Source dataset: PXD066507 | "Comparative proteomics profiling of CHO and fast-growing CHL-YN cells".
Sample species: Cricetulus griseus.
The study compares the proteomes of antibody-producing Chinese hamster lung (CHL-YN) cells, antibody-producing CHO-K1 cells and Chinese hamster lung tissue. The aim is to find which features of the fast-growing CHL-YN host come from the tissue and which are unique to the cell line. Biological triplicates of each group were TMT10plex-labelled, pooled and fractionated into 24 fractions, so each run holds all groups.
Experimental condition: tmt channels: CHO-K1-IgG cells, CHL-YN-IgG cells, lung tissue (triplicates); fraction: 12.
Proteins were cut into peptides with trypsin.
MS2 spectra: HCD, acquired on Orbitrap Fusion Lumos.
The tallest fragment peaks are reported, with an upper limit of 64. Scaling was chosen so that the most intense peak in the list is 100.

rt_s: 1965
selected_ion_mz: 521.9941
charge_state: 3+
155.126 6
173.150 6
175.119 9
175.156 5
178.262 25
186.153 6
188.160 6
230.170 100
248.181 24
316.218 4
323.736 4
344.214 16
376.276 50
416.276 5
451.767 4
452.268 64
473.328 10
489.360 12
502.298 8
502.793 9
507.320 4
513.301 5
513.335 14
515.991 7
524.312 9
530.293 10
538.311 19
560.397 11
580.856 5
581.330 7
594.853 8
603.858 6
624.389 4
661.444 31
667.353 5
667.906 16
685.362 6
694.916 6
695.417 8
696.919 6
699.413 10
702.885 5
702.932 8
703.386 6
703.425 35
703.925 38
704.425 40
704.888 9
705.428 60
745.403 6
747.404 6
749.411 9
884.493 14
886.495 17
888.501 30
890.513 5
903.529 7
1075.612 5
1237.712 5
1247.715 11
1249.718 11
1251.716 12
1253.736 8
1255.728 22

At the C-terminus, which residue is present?
Lysine (K).

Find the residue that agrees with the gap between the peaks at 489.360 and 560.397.
With a residue mass of 71.037, alanine (A) matches the gap of 71.037.

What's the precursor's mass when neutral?
It is 1562.960 Da, since (m/z − 1.00728) × 3 gives that value.

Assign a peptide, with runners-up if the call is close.
  [TMT6plex]-SK[TMT6plex]NDTALK[TMT6plex]	firm, 99%

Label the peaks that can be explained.
230.170: whole tag
452.268: b4(2+)
376.276: y1
661.444: y4
538.311: b6(2+)
886.495: b4-NH3
489.360: y2
560.397: y3
502.793: b5(2+)
594.853: b7(2+)
903.529: b4
515.991: p-H2O(3+)
890.513: y6
1075.612: b6
624.389: y7(2+)

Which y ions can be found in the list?
y1, y2, y3, y4, y6 and y7.

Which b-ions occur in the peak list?
b4, b5, b6 and b7.

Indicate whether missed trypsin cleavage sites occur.
Cleavage was missed after K2, for a total of 1.

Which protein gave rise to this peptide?
Fatty acid synthase (Fasn, G3GXD7), residues 2198 to 2205.